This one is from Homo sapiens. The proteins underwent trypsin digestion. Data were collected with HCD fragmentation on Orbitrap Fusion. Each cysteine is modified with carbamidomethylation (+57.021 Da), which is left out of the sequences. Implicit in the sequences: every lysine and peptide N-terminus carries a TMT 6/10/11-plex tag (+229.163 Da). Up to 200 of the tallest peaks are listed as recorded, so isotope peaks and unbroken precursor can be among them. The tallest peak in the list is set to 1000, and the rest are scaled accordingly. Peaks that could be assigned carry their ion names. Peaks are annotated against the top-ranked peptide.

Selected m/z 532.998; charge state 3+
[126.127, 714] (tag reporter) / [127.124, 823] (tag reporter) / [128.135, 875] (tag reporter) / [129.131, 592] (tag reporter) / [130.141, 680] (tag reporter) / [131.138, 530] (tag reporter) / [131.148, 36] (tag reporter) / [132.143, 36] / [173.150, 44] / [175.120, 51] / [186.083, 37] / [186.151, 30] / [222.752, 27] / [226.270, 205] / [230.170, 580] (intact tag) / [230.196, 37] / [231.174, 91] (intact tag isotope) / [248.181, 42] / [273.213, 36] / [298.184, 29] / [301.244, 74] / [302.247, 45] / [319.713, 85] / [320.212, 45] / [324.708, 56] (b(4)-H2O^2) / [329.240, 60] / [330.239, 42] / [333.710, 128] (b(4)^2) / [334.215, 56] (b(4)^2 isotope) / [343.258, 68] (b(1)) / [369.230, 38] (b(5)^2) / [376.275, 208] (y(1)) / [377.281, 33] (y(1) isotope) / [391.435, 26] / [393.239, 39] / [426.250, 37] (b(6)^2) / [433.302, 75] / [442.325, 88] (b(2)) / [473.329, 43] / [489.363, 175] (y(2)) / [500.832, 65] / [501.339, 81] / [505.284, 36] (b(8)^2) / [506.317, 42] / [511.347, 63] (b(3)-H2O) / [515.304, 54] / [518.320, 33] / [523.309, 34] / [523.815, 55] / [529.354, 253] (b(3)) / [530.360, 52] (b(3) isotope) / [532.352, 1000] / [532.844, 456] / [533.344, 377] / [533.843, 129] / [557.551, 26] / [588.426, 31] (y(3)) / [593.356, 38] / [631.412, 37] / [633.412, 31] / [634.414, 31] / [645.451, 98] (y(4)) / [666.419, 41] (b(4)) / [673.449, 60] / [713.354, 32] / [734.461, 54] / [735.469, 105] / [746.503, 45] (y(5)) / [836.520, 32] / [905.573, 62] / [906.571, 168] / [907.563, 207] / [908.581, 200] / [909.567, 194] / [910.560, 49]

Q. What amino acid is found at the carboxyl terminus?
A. Residue: lysine (K).

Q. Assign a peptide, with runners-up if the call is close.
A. IVSHANTGVLK (99%)

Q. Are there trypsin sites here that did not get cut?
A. Zero.

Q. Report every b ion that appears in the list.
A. b1, b2, b3, b4, b5, b6 and b8.

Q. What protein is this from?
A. Focadhesin (FOCAD, Q5VW36), residues 1629 to 1639.

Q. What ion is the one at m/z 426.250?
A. That peak, m/z 426.250, is b(6)^2: the first 6 residues (IVSHAN), charge 2+.